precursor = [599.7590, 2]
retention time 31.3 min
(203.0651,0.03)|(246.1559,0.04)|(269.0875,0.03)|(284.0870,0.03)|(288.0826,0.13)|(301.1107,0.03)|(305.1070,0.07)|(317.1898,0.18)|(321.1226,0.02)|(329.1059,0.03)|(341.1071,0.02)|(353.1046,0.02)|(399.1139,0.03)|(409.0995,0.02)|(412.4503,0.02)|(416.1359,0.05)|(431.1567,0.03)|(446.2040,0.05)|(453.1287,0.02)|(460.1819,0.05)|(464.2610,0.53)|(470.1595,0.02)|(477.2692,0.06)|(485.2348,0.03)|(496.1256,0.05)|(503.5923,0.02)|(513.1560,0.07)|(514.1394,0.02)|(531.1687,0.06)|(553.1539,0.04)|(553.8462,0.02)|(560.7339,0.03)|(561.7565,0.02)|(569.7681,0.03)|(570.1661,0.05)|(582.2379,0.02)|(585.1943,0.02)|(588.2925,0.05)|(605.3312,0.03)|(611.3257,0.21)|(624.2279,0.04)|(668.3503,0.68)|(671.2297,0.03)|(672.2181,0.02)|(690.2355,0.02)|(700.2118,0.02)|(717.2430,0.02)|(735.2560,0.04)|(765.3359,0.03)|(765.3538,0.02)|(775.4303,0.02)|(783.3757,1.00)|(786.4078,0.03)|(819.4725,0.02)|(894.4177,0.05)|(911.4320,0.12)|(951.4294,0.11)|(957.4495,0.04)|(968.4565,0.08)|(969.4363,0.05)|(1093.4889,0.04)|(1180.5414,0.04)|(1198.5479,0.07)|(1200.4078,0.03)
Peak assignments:
246.1559	y2
317.1898	y3
464.2610	y4
611.3257	y5
668.3503	y6
783.3757	y7
911.4320	y8
968.4565	y9
288.0826	b3
416.1359	b4
531.1687	b5
735.2560	b7
894.4177	y8-NH3
951.4294	y9-NH3
399.1139	b4-NH3
513.1560	b5-H2O
514.1394	b5-NH3
717.2430	b7-H2O
203.0651	a2
301.1107	internal DGQ
Candidates, best first:
  DDGQDGFFAAR | 99%
Theoretical neutral mass: 1197.5051 Da; Error: -1.3 ppm; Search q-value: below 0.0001; Protein: 16S rRNA m5C methyltransferase RsmB (rsmB, A0A0H3C582); Position in protein: 415-425; Taxon: Caulobacter vibrioides; Neutral mass: 1197.503 Da; Stretches of unproven order: A10-R11

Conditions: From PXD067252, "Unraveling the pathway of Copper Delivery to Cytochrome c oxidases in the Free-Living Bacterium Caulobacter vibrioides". Sample from Caulobacter vibrioides NA1000. Recorded for this sample: strain: NA1000; material: whole cells. Cleavage enzyme: trypsin. The mass spectrometer used for acquisition was timsTOF Pro.